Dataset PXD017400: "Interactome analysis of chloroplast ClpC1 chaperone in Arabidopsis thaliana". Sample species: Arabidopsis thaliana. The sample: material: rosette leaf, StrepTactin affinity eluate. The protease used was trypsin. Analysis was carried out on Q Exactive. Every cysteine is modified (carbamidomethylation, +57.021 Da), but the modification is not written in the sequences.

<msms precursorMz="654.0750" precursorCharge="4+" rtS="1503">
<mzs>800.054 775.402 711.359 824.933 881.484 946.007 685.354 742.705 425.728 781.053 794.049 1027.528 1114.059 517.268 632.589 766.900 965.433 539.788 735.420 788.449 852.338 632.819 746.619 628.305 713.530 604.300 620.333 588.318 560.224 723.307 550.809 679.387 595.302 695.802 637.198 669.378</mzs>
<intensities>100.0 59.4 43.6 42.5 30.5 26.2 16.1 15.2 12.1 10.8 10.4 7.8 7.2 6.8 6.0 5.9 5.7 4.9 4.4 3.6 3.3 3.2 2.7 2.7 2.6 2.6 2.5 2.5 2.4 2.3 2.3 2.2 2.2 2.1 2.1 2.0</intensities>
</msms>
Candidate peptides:
1. SKGDGDYELVKDVEIDDYLRQR (99%)
Mods: none
Precursor error: -0.4 ppm
Residues the ladder does not order: S1-K2, G5-D6, D12-V13, I15-D16, Y18-R22
Fragment assignments:
mz,ion
735.42,y5
425.73,y6²⁺
539.79,y8²⁺
604.30,y9²⁺
711.36,y11²⁺
775.40,y12²⁺
517.27,y12³⁺
824.93,y13²⁺
881.48,y14²⁺
946.01,y15²⁺
1027.53,y16²⁺
685.35,y16³⁺
742.71,y18³⁺
781.05,y19³⁺
800.05,y20³⁺
560.22,b6
723.31,b7
852.34,b8
965.43,b9
595.30,y9-H2O²⁺
766.90,y12-NH3²⁺